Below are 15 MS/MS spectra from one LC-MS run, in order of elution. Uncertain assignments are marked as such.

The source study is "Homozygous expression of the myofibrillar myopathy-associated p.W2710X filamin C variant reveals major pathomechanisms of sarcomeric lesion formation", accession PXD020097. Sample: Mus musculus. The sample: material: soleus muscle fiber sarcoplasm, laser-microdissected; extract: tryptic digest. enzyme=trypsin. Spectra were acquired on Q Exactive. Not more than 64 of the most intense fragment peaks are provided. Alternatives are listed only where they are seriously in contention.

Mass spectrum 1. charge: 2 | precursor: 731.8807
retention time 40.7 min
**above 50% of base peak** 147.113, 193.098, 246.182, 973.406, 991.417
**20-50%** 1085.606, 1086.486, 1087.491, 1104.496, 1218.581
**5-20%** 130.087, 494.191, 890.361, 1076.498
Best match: [+57.0215]-YGTDHTSATLIVK (confidence 65%)
Ions assigned: 973.406 (b9-H2O); 246.182 (y2); 193.098 (a1); 991.417 (b9); 147.113 (y1); 1087.491 (b10-H2O 13C); 1086.486 (b10-H2O); 1104.496 (b10); 890.361 (b8); 494.191 (b4); 1076.498 (a10); 130.087 (y1-NH3)

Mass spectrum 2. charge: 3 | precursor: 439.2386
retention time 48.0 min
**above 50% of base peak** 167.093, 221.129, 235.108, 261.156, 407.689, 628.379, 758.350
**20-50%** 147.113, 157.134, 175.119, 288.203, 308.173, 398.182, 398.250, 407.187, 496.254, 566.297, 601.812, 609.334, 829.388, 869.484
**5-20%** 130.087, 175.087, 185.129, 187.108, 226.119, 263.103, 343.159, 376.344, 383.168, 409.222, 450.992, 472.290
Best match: IADFSTH[+57.0215]LINK (confidence 70%)
Ions assigned: 261.156 (y2); 157.134 (a2); 496.254 (internal STH[+57.0215]L); 147.113 (y1); 601.812 (y10++); 869.484 (y7); 829.388 (b7); 566.297 (y9++); 409.222 (internal TH[+57.0215]L); 383.168 (internal STH[+57.0215]); 130.087 (y1-NH3); 185.129 (b2)

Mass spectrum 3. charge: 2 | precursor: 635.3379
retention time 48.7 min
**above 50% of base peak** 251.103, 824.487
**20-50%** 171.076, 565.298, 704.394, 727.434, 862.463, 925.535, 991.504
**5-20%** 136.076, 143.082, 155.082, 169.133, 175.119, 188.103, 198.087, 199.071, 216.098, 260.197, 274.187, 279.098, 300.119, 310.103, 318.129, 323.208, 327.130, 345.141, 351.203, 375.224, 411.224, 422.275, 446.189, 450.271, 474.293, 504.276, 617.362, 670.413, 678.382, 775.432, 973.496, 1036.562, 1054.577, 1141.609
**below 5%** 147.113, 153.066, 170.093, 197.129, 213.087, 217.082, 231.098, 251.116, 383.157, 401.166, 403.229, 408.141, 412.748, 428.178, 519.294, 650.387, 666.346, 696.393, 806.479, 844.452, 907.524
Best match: [+57.0215]-ASETPGPVVDLK (confidence 85%)
Ions assigned: 824.487 (y8); 565.298 (internal PGPVVD); 727.434 (y7); 925.535 (y9); 450.271 (internal PGPVV); 198.087 (b2-H2O); 351.203 (internal PGPV); 216.098 (b2); 260.197 (y2); 474.293 (y4); 327.130 (b3-H2O); 670.413 (y6); 375.224 (y3); 1054.577 (y10); 411.224 (internal PVVD); 318.129 (internal SET); 1141.609 (y11); 1036.562 (y10-H2O); 345.141 (b3); 300.119 (internal SET-H2O); 446.189 (b4); 188.103 (a2); 147.113 (y1); 907.524 (y9-H2O); 806.479 (y8-H2O); 428.178 (b4-H2O); 412.748 (y8++)

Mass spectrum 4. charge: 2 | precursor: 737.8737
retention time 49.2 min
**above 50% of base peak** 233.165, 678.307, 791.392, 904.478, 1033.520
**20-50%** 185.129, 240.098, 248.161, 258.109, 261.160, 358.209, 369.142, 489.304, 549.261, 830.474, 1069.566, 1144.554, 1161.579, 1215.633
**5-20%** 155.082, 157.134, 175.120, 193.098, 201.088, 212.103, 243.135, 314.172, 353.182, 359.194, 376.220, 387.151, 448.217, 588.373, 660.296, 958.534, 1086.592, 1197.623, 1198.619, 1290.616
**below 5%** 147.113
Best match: LAEQELIETSE[+57.0215]R (confidence 75%)
Ions assigned: 678.307 (y5); 791.392 (y6); 904.478 (y7); 1033.520 (y8); 240.098 (internal EQ-H2O); 549.261 (y4); 258.109 (internal EQ); 1161.579 (y9); 185.129 (b2); 369.142 (internal EQE-H2O); 1144.554 (y9-NH3); 448.217 (y3); 1290.616 (y10); 157.134 (a2); 314.172 (b3); 201.088 (internal AE); 660.296 (y5-H2O); 387.151 (internal EQE); 243.135 (internal EL); 175.120 (y1)

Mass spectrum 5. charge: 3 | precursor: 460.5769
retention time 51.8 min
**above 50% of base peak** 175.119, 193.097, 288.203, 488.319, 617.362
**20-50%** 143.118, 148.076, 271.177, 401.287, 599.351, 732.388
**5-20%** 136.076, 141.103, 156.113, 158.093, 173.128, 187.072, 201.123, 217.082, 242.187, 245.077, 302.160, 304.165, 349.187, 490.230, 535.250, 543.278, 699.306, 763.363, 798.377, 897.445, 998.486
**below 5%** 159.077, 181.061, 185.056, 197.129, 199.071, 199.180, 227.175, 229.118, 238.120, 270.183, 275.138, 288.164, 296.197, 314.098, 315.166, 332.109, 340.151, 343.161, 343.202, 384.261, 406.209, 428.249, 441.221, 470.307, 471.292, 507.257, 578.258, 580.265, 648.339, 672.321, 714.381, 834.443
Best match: [+57.0215]-YKGELDESLLR (confidence 70%)
Ions assigned: 488.319 (y4); 193.097 (a1); 617.362 (y5); 288.203 (y2); 175.119 (y1); 599.351 (y5-H2O); 401.287 (y3); 732.388 (y6); 271.177 (y2-NH3); 173.128 (internal SL-CO); 535.250 (b4); 349.187 (b2); 201.123 (internal SL); 245.077 (internal DE); 158.093 (y1-NH3); 763.363 (b6); 217.082 (internal ES); 136.076 (imm. Y); 187.072 (internal GE); 507.257 (a4); 384.261 (y3-NH3); 406.209 (b3); 714.381 (y6-H2O); 199.180 (internal LL-CO); 229.118 (internal LD); 470.307 (y4-H2O); 199.071 (internal ES-H2O); 428.249 (internal KGEL); 648.339 (b5); 471.292 (y4-NH3); 332.109 (internal DES); 159.077 (internal GE-CO); 314.098 (internal DES-H2O); 315.166 (internal KGE); 227.175 (internal LL)

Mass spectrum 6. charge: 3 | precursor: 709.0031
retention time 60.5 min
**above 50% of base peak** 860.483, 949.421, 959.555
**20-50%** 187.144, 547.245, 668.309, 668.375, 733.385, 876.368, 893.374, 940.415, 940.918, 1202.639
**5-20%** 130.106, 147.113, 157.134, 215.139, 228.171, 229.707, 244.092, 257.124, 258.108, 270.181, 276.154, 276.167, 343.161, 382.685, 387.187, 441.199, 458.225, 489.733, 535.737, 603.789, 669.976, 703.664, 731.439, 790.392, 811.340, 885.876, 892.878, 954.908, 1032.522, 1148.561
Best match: VKLEQQVDDLEGSLEQEK and a calcium ion in place of two protons (+37.947 Da), position not fixed by the fragments (confidence 90%)
Ions assigned: 949.421 (y16++); 940.918 (y16-H2O++ 13C); 940.415 (y16-H2O++); 668.309 (b11++); 547.245 (b9++); 893.374 (y15++ 13C); 228.171 (b2); 603.789 (b10++); 790.392 (y7); 1032.522 (y9); 892.878 (y15++); 382.685 (b6++); 387.187 (y3-NH3); 489.733 (b8++); 258.108 (internal EQ); 343.161 (internal QVD); 458.225 (internal SLEQ); 257.124 (internal QQ); 276.154 (y2); 147.113 (y1)

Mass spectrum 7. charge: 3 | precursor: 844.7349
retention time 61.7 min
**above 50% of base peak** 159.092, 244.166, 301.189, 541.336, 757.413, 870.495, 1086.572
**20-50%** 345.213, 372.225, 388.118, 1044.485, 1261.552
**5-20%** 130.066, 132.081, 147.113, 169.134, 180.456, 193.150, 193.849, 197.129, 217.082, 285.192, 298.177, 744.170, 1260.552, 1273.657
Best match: [+57.0215]-VKC[+57.0215]ENLGGESEWSEISEPVTPK (confidence 30%); VK[+57.0215]C[+57.0215]ENLGGESEWSEISEPVTPK (confidence 5%)
The peaks do not settle the modification site.
Ions assigned for the first candidate: 757.413 (y7); 541.336 (y5); 1086.572 (y10); 159.092 (imm. W); 244.166 (y2); 870.495 (y8); 345.213 (y3); 1261.552 (b11 13C); 1044.485 (b9); 1260.552 (b11); 217.082 (internal ES); 197.129 (internal PV); 147.113 (y1); 298.177 (internal PVT); 285.192 (b2); 169.134 (internal PV-CO)

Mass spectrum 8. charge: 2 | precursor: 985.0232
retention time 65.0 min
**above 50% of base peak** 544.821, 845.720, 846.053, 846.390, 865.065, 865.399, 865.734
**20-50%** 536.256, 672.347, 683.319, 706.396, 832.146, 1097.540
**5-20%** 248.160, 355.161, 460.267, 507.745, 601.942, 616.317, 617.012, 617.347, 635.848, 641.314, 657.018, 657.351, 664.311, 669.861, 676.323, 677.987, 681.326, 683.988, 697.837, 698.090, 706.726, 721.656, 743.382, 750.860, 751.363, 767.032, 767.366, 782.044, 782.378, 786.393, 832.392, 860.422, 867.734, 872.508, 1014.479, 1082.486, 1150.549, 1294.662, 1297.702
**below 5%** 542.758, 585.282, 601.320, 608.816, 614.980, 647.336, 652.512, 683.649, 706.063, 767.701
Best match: [+57.0215]-FRVPDAPEQPVVTEVTK (confidence 30%)
Ions assigned: 1097.540 (b9); 672.347 (b5); 743.382 (b6); 248.160 (y2); 1297.702 (y12); 872.508 (y8); 460.267 (b3); 647.336 (b11++)

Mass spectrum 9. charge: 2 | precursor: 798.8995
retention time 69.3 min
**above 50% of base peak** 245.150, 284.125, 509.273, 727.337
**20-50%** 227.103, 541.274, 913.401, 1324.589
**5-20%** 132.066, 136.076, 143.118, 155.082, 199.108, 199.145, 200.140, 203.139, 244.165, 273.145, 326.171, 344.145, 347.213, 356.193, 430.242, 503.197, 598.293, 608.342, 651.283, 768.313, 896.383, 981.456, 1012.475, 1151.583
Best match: [+57.0215]-VAQGQGEGEVGPEVAL (confidence 40%)
Ions assigned: 284.125 (internal GPE); 727.337 (b7); 913.401 (b9); 541.274 (b5); 356.193 (b3); 326.171 (internal PEV); 1012.475 (b10); 896.383 (b9-NH3); 598.293 (b6); 203.139 (y2); 200.140 (a2)

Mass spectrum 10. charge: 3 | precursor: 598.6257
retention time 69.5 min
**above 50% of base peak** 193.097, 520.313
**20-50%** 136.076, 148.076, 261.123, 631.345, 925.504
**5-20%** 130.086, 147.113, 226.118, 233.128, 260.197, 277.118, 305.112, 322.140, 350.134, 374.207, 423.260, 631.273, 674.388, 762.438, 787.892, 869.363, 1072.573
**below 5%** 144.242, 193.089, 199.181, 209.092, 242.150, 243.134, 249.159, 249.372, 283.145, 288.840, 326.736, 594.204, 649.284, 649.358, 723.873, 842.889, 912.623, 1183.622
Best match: [+57.0215]-YEEDKFYLEPYLK (confidence 75%)
Ions assigned: 193.097 (a1); 520.313 (y4); 136.076 (imm. Y); 261.123 (internal PY); 631.345 (y5-H2O); 925.504 (y7); 762.438 (y6); 1072.573 (y8); 260.197 (y2); 322.140 (a2); 233.128 (internal PY-CO); 147.113 (y1); 350.134 (b2); 374.207 (internal PYL); 130.086 (y1-NH3); 869.363 (b6); 423.260 (y3); 594.204 (b4); 649.358 (y5); 243.134 (internal LE)

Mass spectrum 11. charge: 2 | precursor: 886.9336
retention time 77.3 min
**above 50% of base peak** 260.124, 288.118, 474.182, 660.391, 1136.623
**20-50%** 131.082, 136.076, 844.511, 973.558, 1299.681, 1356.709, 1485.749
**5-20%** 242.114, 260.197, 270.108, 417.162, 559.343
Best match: [+57.0215]-TEEGYYEAITAVELK (confidence 70%)
Ions assigned: 1136.623 (y10); 288.118 (b2); 260.124 (a2); 474.182 (b4); 660.391 (y6); 1356.709 (y12); 844.511 (y8); 1485.749 (y13); 131.082 (a1); 136.076 (imm. Y); 973.558 (y9); 1299.681 (y11); 260.197 (y2); 559.343 (y5); 270.108 (b2-H2O); 417.162 (b3)

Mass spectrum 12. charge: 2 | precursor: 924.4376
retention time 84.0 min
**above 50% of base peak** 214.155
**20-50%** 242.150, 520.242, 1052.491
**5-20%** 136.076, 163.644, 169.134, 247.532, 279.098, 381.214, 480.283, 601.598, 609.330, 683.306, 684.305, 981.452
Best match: [+57.0215]-AIYDYIAADADEVSFK (confidence 75%)
Ions assigned: 214.155 (a2); 1052.491 (y10); 242.150 (b2); 520.242 (b4); 981.452 (y9); 136.076 (imm. Y); 279.098 (internal YD); 381.214 (y3); 683.306 (b5); 609.330 (y5); 480.283 (y4)

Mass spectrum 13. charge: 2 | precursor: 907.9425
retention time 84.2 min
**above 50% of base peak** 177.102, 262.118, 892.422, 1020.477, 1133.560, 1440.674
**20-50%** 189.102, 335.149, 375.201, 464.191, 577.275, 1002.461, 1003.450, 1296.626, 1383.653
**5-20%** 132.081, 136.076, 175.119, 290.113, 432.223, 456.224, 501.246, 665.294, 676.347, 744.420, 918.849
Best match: [+57.0215]-FGIGSYLQSEVIEC[+57.0215]R (confidence 70%)
Ions assigned: 1440.674 (y12); 262.118 (b2); 1133.560 (y9); 177.102 (a1); 892.422 (y7); 1020.477 (y8); 335.149 (y2); 1383.653 (y11); 1296.626 (y10); 464.191 (y3); 375.201 (b3); 1003.450 (y8-NH3); 577.275 (y4); 1002.461 (y8-H2O); 676.347 (y5); 501.246 (b5-H2O); 432.223 (b4); 136.076 (imm. Y); 175.119 (y1)

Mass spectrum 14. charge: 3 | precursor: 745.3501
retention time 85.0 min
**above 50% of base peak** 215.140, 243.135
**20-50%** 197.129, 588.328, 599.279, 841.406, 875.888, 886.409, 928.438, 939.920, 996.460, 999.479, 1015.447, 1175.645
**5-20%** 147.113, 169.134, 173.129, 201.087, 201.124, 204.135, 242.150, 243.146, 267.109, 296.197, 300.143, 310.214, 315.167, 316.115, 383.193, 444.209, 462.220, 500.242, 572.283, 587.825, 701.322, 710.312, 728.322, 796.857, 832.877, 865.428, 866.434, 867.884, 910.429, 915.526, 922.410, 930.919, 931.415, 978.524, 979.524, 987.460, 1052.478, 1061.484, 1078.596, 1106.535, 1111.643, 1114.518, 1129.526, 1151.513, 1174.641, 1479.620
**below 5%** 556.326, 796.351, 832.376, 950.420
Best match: LELQSALEEAEASLEHEEGK and a sodium ion in place of a proton (+21.982 Da), position not fixed by the fragments (confidence 90%)
Ions assigned: 243.135 (b2); 215.140 (a2); 875.888 (y16++); 928.438 (y8); 599.279 (y5); 996.460 (y18++); 999.479 (y9); 939.920 (y17++); 841.406 (y7); 462.220 (y4); 204.135 (y2); 201.124 (internal SL); 728.322 (y6); 931.415 (y17-NH3++); 242.150 (internal LQ); 987.460 (y18-H2O++); 710.312 (y6-H2O); 201.087 (internal EA); 316.115 (internal EEG); 444.209 (y4-H2O); 315.167 (y3-H2O); 1479.620 (y13); 1106.535 (b10); 300.143 (y5++); 173.129 (internal SL-CO); 267.109 (internal EH); 832.877 (y15++ 13C); 930.919 (y17-H2O++); 147.113 (y1); 910.429 (y8-H2O); 1052.478 (y19-NH3++); 796.857 (y14++); 500.242 (y9++); 832.376 (y15++)

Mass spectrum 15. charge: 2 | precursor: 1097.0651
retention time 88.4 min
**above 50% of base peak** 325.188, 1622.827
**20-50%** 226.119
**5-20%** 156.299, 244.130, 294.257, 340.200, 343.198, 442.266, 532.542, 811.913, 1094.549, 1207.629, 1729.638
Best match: [+57.0215]-VSVVEPGNFIAATSLYSPER (confidence 40%)
Ions assigned: 1622.827 (y15); 325.188 (b3-H2O); 226.119 (b2-H2O); 1094.549 (y10); 442.266 (b4); 1207.629 (y11); 244.130 (b2); 811.913 (y15++); 343.198 (b3)